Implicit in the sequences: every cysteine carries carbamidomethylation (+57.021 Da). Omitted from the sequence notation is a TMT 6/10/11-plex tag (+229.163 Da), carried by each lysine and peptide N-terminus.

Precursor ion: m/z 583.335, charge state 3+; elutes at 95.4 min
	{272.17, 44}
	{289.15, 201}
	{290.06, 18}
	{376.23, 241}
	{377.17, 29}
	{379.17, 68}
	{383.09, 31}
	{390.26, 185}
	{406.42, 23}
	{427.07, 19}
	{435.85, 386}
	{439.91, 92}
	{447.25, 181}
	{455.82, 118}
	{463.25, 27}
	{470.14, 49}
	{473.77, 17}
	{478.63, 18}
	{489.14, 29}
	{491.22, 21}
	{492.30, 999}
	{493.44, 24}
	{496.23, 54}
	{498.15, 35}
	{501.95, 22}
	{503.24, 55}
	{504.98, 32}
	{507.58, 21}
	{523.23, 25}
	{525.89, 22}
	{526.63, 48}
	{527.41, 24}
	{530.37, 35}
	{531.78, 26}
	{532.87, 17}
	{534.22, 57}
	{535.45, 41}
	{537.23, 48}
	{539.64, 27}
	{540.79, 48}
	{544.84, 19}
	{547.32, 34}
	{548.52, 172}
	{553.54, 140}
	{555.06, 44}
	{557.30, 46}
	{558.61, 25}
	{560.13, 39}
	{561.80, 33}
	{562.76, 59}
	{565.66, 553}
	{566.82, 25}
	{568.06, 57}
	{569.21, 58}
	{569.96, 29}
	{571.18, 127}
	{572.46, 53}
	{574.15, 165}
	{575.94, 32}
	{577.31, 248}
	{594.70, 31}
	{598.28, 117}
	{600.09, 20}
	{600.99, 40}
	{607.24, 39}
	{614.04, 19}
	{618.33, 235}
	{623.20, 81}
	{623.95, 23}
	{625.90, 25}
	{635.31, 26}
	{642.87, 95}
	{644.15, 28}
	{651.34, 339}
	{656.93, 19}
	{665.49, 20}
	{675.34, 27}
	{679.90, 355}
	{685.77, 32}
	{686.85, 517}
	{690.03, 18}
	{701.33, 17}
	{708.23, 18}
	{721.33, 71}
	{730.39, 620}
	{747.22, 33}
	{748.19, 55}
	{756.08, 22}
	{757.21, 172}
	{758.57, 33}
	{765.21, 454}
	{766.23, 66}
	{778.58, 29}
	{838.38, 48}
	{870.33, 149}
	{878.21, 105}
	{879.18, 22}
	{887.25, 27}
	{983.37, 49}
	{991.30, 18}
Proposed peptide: NSVGGLLLFDITNR (0.99)
Molecular formula: C75[13C]4H131N20[15N]O23
Calculated mass: 1746.9831 Da
Bonds covered: 8 of 13
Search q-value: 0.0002
Source protein: Ras-related protein Rab-39B (Rab39b, Q8BHC1)
Protein positions: 81-94
Measured neutral mass: 1746.983 Da
Ions assigned:
- y2, 289.15
- y3, 390.26
- b7++, 435.85
- y7++, 439.91
- b8++, 492.30
- y4, 503.24
- b9++, 565.66
- parent-H2O+++, 577.31
- y5, 618.33
- b10++, 623.20
- b5, 644.15
- b11++, 679.90
- b12++, 730.39
- b6, 757.21
- y6, 765.21
- y6 isotope, 766.23
- b7, 870.33
- y7, 878.21
- y7 isotope, 879.18
- b8, 983.37

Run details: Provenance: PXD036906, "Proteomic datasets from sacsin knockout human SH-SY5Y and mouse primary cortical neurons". In terms of species, the sample is from Mus musculus. Protease: trypsin. Fragmented by CID. Expect fragment mass errors of up to 0.5 m/z.